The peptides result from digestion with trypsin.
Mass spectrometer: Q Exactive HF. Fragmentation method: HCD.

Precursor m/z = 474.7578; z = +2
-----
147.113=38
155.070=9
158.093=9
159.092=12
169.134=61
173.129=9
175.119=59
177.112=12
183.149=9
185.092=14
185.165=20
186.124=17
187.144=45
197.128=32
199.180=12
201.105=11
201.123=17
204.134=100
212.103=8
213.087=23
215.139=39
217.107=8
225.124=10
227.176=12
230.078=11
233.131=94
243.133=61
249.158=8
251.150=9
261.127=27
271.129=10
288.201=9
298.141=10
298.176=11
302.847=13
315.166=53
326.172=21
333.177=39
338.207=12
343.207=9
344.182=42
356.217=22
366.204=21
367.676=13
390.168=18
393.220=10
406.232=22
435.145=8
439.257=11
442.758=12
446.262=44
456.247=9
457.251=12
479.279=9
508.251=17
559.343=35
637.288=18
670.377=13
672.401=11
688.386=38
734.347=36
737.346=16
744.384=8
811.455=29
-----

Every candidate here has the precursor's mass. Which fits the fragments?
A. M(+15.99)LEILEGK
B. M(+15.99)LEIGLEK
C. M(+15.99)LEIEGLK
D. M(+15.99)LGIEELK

A, namely M(+15.99)LEILEGK. Matching the b and y ions to the spectrum gives 8 for A, 6 for B, 6 for C and 3 for D.

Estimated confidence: 99%
Peak labels: 147.113 [y1+], 186.124 [y2-H2O+], 197.128 [b2-CH4SO+], 204.134 [y2+], 233.131 [a2+], 261.127 [b2+], 315.166 [y3-H2O+], 326.172 [b3-CH4SO+], 333.177 [y3+], 338.207 [internal LEI-H2O], 356.217 [internal LEI], 390.168 [b3+], 439.257 [b4-CH4SO+], 442.758 [precursor-CH4SO++], 446.262 [y4+], 559.343 [y5+], 670.377 [y6-H2O+], 688.386 [y6+]